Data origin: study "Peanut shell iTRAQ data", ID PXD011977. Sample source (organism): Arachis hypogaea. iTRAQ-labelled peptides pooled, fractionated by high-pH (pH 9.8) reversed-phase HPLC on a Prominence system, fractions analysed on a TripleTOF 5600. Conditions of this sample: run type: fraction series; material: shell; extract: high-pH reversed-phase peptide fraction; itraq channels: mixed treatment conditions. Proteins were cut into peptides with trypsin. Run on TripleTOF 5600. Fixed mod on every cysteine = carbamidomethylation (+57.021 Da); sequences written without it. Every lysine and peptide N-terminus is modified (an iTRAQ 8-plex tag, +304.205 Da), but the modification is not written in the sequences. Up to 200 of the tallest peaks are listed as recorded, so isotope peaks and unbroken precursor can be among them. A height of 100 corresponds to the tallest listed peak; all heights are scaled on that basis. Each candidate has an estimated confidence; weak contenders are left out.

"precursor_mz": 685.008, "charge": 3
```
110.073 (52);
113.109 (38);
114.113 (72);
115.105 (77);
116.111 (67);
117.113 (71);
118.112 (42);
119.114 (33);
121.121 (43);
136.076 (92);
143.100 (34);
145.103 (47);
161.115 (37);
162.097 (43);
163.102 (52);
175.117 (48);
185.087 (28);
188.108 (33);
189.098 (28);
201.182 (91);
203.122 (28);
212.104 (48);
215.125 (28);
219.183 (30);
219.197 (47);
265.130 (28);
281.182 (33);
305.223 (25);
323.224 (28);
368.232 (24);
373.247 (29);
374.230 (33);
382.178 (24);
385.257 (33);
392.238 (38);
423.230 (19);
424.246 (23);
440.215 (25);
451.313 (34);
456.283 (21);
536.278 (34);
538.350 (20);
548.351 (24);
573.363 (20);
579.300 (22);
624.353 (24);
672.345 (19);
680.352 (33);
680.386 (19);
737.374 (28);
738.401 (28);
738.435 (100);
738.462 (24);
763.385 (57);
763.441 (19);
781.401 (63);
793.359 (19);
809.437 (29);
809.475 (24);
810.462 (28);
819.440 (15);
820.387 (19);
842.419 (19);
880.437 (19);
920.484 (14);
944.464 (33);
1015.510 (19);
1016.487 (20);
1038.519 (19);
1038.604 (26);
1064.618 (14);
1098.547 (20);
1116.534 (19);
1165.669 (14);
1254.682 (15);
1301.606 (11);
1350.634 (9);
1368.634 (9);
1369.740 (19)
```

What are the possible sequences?
SSGSGTYATQAPNAAPLR
Estimated probability: 0.99

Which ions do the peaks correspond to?
113.109: tag reporter | 114.113: tag reporter | 115.105: tag reporter | 116.111: tag reporter | 117.113: tag reporter | 118.112: tag reporter | 119.114: tag reporter | 121.121: tag reporter | 136.076: Imm-Y | 175.117: y1 | 368.232: y3-NH3 | 385.257: y3 | 392.238: b1 | 456.283: y4 | 536.278: b3 | 624.353: y6-NH3 | 680.352: b5 | 738.435: y7 | 763.385: b6-H2O | 781.401: b6 | 809.475: y8 | 920.484: y9-NH3 | 944.464: b7 | 1015.510: b8 | 1038.604: y10 | 1098.547: b9-H2O | 1116.534: b9 | 1254.682: y12-H2O

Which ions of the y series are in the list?
y1, y3, y4, y7, y8 and y10.